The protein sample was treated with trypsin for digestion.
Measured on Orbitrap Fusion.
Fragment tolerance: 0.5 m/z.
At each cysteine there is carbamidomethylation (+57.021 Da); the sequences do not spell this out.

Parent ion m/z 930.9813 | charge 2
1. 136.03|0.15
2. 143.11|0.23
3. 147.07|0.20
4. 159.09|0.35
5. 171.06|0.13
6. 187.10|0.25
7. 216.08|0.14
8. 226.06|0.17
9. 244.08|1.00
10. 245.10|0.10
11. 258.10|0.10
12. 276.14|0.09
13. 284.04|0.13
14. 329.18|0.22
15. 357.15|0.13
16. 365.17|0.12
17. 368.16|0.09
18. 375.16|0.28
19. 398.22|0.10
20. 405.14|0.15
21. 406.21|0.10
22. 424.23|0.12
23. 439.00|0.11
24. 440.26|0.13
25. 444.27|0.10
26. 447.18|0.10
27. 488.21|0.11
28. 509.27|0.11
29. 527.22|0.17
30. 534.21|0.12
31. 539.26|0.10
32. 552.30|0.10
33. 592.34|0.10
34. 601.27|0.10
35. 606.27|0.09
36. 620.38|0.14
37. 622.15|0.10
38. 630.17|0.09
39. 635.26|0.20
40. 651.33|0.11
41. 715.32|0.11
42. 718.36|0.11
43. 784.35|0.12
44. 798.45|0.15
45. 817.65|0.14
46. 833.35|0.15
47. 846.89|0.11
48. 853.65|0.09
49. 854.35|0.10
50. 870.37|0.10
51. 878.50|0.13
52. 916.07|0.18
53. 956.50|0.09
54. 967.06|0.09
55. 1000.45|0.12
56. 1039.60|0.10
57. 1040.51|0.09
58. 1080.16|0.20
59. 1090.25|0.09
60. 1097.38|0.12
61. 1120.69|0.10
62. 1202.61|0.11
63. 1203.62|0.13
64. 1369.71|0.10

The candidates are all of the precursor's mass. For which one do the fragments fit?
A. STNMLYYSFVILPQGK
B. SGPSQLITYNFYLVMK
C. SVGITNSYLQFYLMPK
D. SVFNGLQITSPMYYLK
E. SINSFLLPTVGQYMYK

Candidate C. Series b and y, matched ions: 1 for A, 4 for B, 10 for C, 3 for D and 1 for E.

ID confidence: 99%
Matched peaks:
ion	m/z
y2 or b3	244.08
a2	159.09
y3	375.16
b2	187.10
a4	329.18
y1	147.07
b3-H2O	226.06
immonium Y	136.03
y6	798.45
a3	216.08
b5-H2O	440.26
b4	357.15
y9	1202.61
y5	651.33
y4	488.21
y8	1039.60